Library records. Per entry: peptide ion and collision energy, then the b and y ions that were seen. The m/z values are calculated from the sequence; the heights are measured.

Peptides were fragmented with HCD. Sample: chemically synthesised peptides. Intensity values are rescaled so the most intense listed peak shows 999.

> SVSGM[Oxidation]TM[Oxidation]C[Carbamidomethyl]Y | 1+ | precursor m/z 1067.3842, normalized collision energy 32
187.108 = 90 b(2), 331.161 = 80 b(4),
342.112 = 999 y(2), 478.197 = 110 b(5),
489.147 = 769 y(3), 579.244 = 90 b(6),
590.195 = 420 y(4), 726.280 = 120 b(7),
737.230 = 60 y(5), 881.284 = 160 y(7)

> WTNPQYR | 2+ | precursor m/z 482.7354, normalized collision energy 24
175.119 = 80 y(1), 282.150 = 200 y(4) 2+,
288.134 = 290 b(2), 338.182 = 120 y(2),
339.172 = 70 y(5) 2+, 402.177 = 60 b(3),
466.241 = 50 y(3), 499.230 = 20 b(4),
563.294 = 919 y(4), 677.337 = 999 y(5),
778.384 = 490 y(6), 790.352 = 30 b(6)

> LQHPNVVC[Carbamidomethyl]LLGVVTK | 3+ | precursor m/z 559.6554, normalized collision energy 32
147.113 = 170 y(1), 242.150 = 60 b(2),
248.160 = 350 y(2), 295.656 = 110 b(5) 2+,
345.190 = 130 b(6) 2+, 347.229 = 270 y(3),
379.209 = 320 b(3), 394.724 = 110 b(7) 2+,
445.262 = 50 y(8) 2+, 446.297 = 100 y(4),
474.740 = 140 b(8) 2+, 503.319 = 869 y(5),
531.282 = 90 b(9) 2+, 590.305 = 220 b(5),
616.403 = 809 y(6), 689.373 = 999 b(6),
718.408 = 40 y(13) 2+, 729.487 = 430 y(7),
788.441 = 450 b(7), 889.518 = 849 y(8),
948.472 = 320 b(8), 988.586 = 70 y(9),
1061.556 = 170 b(9)

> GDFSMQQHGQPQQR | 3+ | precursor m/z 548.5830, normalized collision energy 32
173.056 = 120 b(2), 175.119 = 90 y(1),
264.648 = 60 y(4) 2+, 303.178 = 40 y(2),
320.124 = 70 b(3), 407.156 = 30 b(4),
425.718 = 190 y(7) 2+, 431.236 = 30 y(3),
489.747 = 60 y(8) 2+, 528.289 = 669 y(4),
553.776 = 130 y(9) 2+, 619.296 = 539 y(10) 2+,
656.347 = 90 y(5), 662.812 = 999 y(11) 2+,
713.369 = 430 y(6), 736.347 = 220 y(12) 2+,
850.428 = 250 y(7), 978.486 = 90 y(8),
1106.545 = 20 y(9)

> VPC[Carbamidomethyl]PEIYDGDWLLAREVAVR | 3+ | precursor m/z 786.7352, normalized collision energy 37
175.119 = 470 y(1), 197.128 = 190 b(2),
345.224 = 70 y(3), 357.159 = 210 b(3),
444.293 = 130 y(4), 573.336 = 70 y(5),
606.864 = 999 y(10) 2+, 692.888 = 869 y(12) 2+,
750.402 = 180 y(13) 2+, 831.934 = 360 y(14) 2+,
888.476 = 320 y(15) 2+, 913.558 = 50 y(8),
952.997 = 150 y(16) 2+, 1001.523 = 909 y(17) 2+,
1081.539 = 220 y(18) 2+, 1212.721 = 70 y(10)

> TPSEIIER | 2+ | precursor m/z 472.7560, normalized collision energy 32
175.119 = 280 y(1), 199.108 = 170 b(2),
286.140 = 40 b(3), 304.162 = 70 y(2),
415.182 = 50 b(4), 417.246 = 220 y(3),
422.232 = 509 y(7) 2+, 530.330 = 330 y(4),
641.350 = 50 b(6), 659.372 = 310 y(5),
746.404 = 999 y(6), 843.457 = 160 y(7)

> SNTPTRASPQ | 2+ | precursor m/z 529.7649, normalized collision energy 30
147.076 = 130 y(1), 202.082 = 500 b(2),
244.129 = 709 y(2), 303.130 = 250 b(3),
378.704 = 210 y(7) 2+, 429.227 = 180 y(8) 2+,
456.730 = 20 b(9) 2+, 558.299 = 40 y(5),
657.331 = 30 b(6), 659.347 = 50 y(6),
756.400 = 999 y(7), 815.401 = 410 b(8),
857.448 = 240 y(8)

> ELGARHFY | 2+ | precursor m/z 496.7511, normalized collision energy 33
182.081 = 250 y(1), 243.134 = 60 b(2),
300.155 = 10 b(3), 329.150 = 220 y(2),
332.680 = 80 b(6) 2+, 375.688 = 110 y(6) 2+,
406.214 = 320 b(7) 2+, 432.230 = 170 y(7) 2+,
466.208 = 60 y(3), 527.294 = 170 b(5),
622.310 = 70 y(4), 664.353 = 350 b(6),
693.347 = 70 y(5), 750.368 = 999 y(6),
811.421 = 100 b(7), 863.452 = 80 y(7)

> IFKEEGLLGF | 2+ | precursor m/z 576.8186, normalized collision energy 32
166.086 = 999 y(1), 223.108 = 819 y(2),
336.192 = 120 y(3), 389.255 = 40 b(3),
518.297 = 30 b(4), 647.340 = 40 b(5),
704.361 = 190 b(6), 817.445 = 669 b(7),
930.529 = 280 b(8), 987.551 = 120 b(9)

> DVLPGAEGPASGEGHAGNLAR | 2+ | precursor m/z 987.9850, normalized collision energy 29
175.119 = 20 y(1), 215.103 = 130 b(2),
246.156 = 10 y(2), 328.187 = 30 b(3),
359.240 = 10 y(3), 530.305 = 40 y(5),
553.298 = 10 b(6), 601.342 = 40 y(6),
618.808 = 30 y(13) 2+, 647.318 = 70 y(14) 2+,
711.840 = 30 y(15) 2+, 738.401 = 20 y(7),
747.358 = 30 y(16) 2+, 775.869 = 30 y(17) 2+,
795.422 = 50 y(8), 824.395 = 999 y(18) 2+,
880.937 = 120 y(19) 2+, 981.486 = 60 y(10),
1068.518 = 50 y(11), 1139.555 = 10 y(12),
1236.608 = 100 y(13), 1293.629 = 140 y(14),
1422.672 = 60 y(15), 1493.709 = 10 y(16),
1550.731 = 30 y(17), 1647.783 = 120 y(18)

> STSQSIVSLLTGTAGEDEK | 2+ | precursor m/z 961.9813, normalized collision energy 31
147.113 = 50 y(1), 189.087 = 160 b(2),
276.155 = 80 y(2), 391.182 = 120 y(3),
404.178 = 120 b(4), 491.210 = 160 b(5),
520.225 = 50 y(4), 577.246 = 380 y(5),
604.294 = 80 b(6), 648.284 = 250 y(6),
703.362 = 70 b(7), 749.331 = 150 y(7),
806.353 = 609 y(8), 907.400 = 759 y(9),
1016.562 = 20 b(10), 1020.484 = 729 y(10),
1133.568 = 300 y(11), 1220.600 = 999 y(12),
1319.669 = 889 y(13), 1432.753 = 180 y(14),
1519.785 = 200 y(15)

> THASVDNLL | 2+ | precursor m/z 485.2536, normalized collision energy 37
132.102 = 370 y(1), 239.114 = 999 b(2),
245.186 = 90 y(2), 310.151 = 689 b(3),
397.183 = 480 b(4), 496.251 = 190 b(5),
611.278 = 549 b(6), 725.321 = 450 b(7),
838.405 = 20 b(8)

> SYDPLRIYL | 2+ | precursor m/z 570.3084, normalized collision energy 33
132.102 = 40 y(1), 251.103 = 170 b(2),
295.165 = 50 y(2), 366.130 = 80 b(3),
387.747 = 120 y(6) 2+, 564.350 = 50 y(4),
677.434 = 60 y(5), 732.367 = 80 b(6),
774.487 = 999 y(6), 845.452 = 70 b(7),
889.514 = 410 y(7), 1008.515 = 40 b(8)